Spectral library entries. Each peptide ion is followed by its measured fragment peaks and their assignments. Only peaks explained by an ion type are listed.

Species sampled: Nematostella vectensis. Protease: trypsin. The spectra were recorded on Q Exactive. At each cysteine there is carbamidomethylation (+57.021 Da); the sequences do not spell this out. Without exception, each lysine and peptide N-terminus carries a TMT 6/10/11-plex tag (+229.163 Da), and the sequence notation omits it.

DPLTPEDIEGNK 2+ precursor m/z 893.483
183.148	4	internal PL-CO
199.107	2	internal TP
211.143	6	internal PL
227.103	1	internal PE
230.169	59	cleaved tag
312.190	5	internal PLT
342.127	4	internal PED
345.195	100	b1
376.273	14	y1
442.248	5	b2
455.210	1	internal PEDI
473.290	4	y2-NH3
490.315	6	y2
527.336	10	a3
547.337	23	y3
555.331	20	b3
565.794	3	y8++
584.254	1	internal PEDIE
616.318	1	y9++
628.383	10	a4
638.368	12	b4-H2O
653.311	2	internal PLTPED
656.378	23	b4
658.370	2	y4-H2O
676.381	12	y4
712.382	2	y11-H2O++
721.388	3	y11++
789.462	19	y5
882.471	3	b6
904.487	5	y6
997.498	16	b7
1033.529	2	y7
1110.582	2	b8
1112.573	2	y8-H2O
1113.554	2	y8-NH3
1130.583	53	y8
1231.630	10	y9
1239.623	5	b9
1296.647	1	b10
1344.714	3	y10
1410.677	2	b11
1423.752	2	y11-H2O
1441.765	33	y11
Conf.: 99%

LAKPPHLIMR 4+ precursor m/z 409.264
104.053	1	immonium M
110.071	15	immonium H
112.086	1	immonium R-NH3
158.092	2	y1-NH3
175.118	11	y1
199.179	4	internal LI-CO
207.123	2	internal PH-CO
227.174	2	internal LI
230.169	20	cleaved tag
235.118	2	internal PH
251.149	1	internal HL
289.131	5	y2-NH3
306.157	7	y2
343.253	5	b1
414.289	2	b2
419.241	11	y3
532.325	17	y4
669.383	6	y5
743.550	9	a3
766.435	3	y6
771.545	100	b3
863.486	1	y7
868.599	5	b4
1074.713	8	a6
1102.708	4	b6
Conf.: 99%

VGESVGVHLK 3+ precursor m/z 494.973
102.055	2	immonium E
110.071	100	immonium H
223.154	6	internal HL-CO
230.169	26	cleaved tag
237.134	2	internal VH
251.149	6	internal HL
294.155	2	internal GVH
301.243	3	a1
329.237	6	b1
363.246	1	y4++
376.274	44	y1
386.259	3	b2
487.306	2	a3
488.967	2	precursor-H2O+++
489.358	48	y2
515.301	9	b3
574.341	1	a4
584.321	4	b4-H2O
602.333	19	b4
626.415	48	y3
673.405	4	a5
683.391	1	b5-H2O
701.400	7	b5
725.485	1	y4
758.422	46	b6
782.506	6	y5
829.494	9	a7
857.489	21	b7
966.555	2	a8
994.549	6	b8
Conf.: 99%